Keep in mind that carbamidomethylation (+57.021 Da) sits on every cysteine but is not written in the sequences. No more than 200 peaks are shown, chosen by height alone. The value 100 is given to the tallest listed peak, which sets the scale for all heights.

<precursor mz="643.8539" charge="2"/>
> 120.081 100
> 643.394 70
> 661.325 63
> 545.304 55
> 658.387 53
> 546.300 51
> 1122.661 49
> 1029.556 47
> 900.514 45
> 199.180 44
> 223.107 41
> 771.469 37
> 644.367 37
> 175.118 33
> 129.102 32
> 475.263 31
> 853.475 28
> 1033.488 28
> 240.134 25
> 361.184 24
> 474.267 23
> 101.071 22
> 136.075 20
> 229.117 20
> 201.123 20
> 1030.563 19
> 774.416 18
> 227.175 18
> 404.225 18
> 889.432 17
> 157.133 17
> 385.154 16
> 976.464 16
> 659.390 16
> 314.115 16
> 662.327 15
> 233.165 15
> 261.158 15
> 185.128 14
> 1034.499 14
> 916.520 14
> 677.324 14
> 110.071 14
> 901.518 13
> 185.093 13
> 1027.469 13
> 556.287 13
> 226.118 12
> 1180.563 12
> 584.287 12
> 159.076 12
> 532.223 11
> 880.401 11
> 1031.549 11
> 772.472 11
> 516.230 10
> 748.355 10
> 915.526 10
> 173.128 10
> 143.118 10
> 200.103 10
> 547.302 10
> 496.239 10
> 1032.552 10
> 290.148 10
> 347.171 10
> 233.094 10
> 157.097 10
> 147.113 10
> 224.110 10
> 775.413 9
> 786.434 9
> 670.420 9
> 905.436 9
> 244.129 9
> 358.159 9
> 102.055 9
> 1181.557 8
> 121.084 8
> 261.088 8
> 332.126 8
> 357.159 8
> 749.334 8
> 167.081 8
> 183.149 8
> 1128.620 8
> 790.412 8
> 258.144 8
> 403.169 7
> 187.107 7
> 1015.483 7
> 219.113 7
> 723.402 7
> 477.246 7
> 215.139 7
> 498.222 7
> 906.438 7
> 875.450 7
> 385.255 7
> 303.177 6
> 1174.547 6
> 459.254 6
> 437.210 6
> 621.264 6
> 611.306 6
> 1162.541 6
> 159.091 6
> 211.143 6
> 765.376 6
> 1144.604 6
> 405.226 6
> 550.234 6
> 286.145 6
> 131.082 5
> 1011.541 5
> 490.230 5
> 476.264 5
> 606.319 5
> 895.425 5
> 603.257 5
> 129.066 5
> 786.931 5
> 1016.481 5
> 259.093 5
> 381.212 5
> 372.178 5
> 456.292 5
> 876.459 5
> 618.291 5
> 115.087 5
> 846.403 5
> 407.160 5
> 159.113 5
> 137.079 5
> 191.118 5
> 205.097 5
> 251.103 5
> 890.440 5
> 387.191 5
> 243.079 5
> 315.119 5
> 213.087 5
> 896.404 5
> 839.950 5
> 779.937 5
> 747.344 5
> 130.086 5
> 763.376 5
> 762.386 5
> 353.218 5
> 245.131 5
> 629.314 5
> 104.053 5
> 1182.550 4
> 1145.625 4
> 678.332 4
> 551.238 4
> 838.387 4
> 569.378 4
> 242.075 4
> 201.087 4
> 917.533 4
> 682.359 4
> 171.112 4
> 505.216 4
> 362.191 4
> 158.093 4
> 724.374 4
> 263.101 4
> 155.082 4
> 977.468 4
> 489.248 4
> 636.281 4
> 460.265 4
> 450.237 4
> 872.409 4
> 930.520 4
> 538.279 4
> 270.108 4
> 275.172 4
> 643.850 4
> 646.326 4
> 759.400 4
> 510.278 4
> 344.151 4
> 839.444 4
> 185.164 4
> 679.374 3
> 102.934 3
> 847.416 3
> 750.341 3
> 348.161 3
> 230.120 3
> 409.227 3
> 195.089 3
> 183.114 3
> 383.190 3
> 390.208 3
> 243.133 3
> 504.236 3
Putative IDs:
1) ASVEELLAIADR, probability 99%
Elemental formula: C55H95N15O20 | Precursor error: +4.2 ppm | Backbone bonds with an ion: 10 of 11 | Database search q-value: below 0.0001 | Protein match: Transcription factor (pRL100006, Q1M8C0) | Residues: 47-58 | Organism: Rhizobium johnstonii
Fragment assignments: 545.30 -> y5; 658.39 -> y6; 1029.56 -> y9; 900.51 -> y8; 771.47 -> y7; 175.12 -> y1; 240.13 -> b3-H2O; 361.18 -> y3; 474.27 -> y4; 1030.56 -> y9 13C; 659.39 -> y6 13C; 901.52 -> y8 13C; 159.08 -> b2; 772.47 -> y7 13C; 516.23 -> b5; 290.15 -> y2; 358.16 -> internal-VEE; 102.06 -> immonium E; 1128.62 -> y10; 258.14 -> b3; 498.22 -> b5-H2O; 611.31 -> b6-H2O; 131.08 -> a2; 1011.54 -> y9-H2O; 372.18 -> internal-EEL; 387.19 -> b4; 629.31 -> b6; 362.19 -> y3 13C; 158.09 -> y1-NH3; 643.85 -> p^2
Probably mixed in: EMAAFAQFGSDLDAATQR, 3+, precursor 643.63. Ions: 261.09 -> b2; 303.18 -> y2; 332.13 -> b3; 404.23 -> y3; 475.26 -> y4; 546.30 -> y5; 550.23 -> b5; 661.33 -> y6; 889.43 -> y8; 976.46 -> y9; 1033.49 -> y10; 1180.56 -> y11

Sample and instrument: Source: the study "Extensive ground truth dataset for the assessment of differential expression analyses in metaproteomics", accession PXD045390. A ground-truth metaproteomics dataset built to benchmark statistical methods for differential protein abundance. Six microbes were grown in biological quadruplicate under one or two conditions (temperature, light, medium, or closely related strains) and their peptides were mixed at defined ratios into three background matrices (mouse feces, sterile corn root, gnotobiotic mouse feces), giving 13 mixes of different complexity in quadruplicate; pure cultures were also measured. Peptides were produced with trypsin as the protease. Mass spectrometer Orbitrap Exploris 480, fragmentation HCD.